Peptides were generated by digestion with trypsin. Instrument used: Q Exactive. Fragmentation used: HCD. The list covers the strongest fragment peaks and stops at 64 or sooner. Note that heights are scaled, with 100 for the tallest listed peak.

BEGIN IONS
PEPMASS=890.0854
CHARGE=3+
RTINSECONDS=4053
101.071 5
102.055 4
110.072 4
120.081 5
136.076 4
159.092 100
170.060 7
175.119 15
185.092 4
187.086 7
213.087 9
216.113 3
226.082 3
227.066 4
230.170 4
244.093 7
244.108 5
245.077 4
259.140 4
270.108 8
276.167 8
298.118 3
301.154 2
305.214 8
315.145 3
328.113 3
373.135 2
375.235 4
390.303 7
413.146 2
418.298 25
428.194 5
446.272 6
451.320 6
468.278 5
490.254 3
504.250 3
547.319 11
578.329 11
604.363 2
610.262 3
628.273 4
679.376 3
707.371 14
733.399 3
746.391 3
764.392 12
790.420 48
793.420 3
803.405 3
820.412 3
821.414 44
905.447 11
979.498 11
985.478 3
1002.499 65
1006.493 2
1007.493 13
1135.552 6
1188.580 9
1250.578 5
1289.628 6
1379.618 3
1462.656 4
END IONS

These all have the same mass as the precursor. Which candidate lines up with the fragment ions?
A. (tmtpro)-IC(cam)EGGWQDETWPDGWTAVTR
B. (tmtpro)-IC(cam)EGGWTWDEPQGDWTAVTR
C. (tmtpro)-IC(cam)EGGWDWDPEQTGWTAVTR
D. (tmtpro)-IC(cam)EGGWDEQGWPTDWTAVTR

Option A, (tmtpro)-IC(cam)EGGWQDETWPDGWTAVTR.

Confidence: confident, 99%
Interpreted peaks: immonium Q 101.07 | immonium E 102.06 | immonium W 159.09 | y(1) 175.12 | internal PD-CO 185.09 | internal PD 213.09 | internal GW-CO 216.11 | internal DE-H2O 227.07 | internal QD 244.09 | internal GW 244.11 | internal DE 245.08 | y(2)-NH3 259.14 | internal PDG 270.11 | y(2) 276.17 | whole tag 305.21 | internal WQ 315.15 | internal QDE 373.14 | y(3) 375.24 | a(1) 390.30 | b(1) 418.30 | y(4) 446.27 | y(5) 547.32 | b(2) 578.33 | internal PDGWTA 628.27 | a(3) 679.38 | b(3) 707.37 | y(6) 733.40 | b(4) 764.39 | y(7) 790.42 | a(5) 793.42 | b(5)-H2O 803.41 | b(5) 821.41 | y(8) 905.45 | a(6) 979.50 | y(9)-NH3 985.48 | y(9) 1002.50 | b(6) 1007.49 | b(7) 1135.55 | y(10) 1188.58 | b(8) 1250.58 | y(11) 1289.63 | b(9) 1379.62 | b(10)-H2O 1462.66